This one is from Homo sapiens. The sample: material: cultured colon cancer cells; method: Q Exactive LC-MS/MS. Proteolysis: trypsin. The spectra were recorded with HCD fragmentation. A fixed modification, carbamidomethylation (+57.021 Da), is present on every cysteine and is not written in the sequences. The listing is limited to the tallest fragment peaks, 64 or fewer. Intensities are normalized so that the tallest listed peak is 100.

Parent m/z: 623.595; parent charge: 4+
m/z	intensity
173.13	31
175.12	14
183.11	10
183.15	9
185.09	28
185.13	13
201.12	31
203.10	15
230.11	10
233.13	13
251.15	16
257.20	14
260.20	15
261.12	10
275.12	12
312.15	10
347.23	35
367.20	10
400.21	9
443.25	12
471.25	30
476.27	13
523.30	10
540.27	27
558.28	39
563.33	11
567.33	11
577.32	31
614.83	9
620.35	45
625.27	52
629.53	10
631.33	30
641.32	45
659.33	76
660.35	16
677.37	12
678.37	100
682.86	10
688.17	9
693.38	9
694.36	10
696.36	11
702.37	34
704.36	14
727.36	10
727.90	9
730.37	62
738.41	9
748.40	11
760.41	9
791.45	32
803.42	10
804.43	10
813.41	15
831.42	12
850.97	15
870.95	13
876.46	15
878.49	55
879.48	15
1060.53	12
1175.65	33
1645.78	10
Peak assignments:
- y2, 260.20
- y3, 347.23
- y4, 476.27
- y5, 577.32
- y6, 678.37
- y7, 791.45
- y8, 878.49
- y11, 1175.65
- b3, 400.21
- b4, 471.25
- b5, 558.28
- b6, 659.33
- b7, 730.37
- b8, 831.42
- b10, 1060.53
- b16^2, 850.97
- y6-18, 660.35
- b5-18, 540.27
- b6-18, 641.32
- b8-18, 813.41
- a4, 443.25
- a6, 631.33
- a7, 702.37
- a8, 803.42
- internal-SI-28, 173.13
- internal-SI-18, 183.11
- internal-PS, 185.09
- internal-SI, 201.12
- internal-TT, 203.10
- internal-TQ, 230.11
- internal-KK, 257.20
- a8 M+1, 804.43
What it could be:
#1 RWGASTATTQKKPSISITTESLK - very strong
Calculated monoisotopic mass: 2490.3442 Da; Bonds covered: 15 of 22; Source protein: Apoptotic chromatin condensation inducer in the nucleus (ACIN1, Q9UKV3); Protein's organism: Homo sapiens; Measured neutral mass: 2490.351 Da; Order taken from the database: R1-G3, T9-Q10, P13-I15, L22-K23